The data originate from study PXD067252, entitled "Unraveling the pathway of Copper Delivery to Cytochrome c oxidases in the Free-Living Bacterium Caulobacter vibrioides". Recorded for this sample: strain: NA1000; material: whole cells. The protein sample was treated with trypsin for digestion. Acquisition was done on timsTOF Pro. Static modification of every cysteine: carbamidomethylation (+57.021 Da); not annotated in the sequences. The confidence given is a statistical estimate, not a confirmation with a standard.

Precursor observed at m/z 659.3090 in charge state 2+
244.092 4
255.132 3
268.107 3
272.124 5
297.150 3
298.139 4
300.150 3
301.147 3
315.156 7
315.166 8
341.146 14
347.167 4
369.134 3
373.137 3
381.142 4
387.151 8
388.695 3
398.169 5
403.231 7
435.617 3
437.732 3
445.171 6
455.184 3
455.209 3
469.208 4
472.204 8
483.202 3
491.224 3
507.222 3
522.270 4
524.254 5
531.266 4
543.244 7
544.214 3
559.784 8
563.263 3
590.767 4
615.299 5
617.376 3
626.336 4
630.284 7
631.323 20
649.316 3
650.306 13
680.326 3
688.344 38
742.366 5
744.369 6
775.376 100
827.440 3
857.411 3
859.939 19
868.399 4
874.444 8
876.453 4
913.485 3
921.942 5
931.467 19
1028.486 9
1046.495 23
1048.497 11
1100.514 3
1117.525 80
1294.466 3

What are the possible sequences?
* AEAN(deam)GVSGPMLDR (0.99)

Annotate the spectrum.
internal-AN(deam)G 244.092
b3 272.124
internal-EAN(deam)G 373.137
b4 387.151
y3 403.231
b6 543.244
y5 631.323
p-H2O++ 650.306
y6 688.344
y7 775.376
y8-NH3 857.411
y8 874.444
y9 931.467
y10 1046.495
y11-NH3 1100.514
y11 1117.525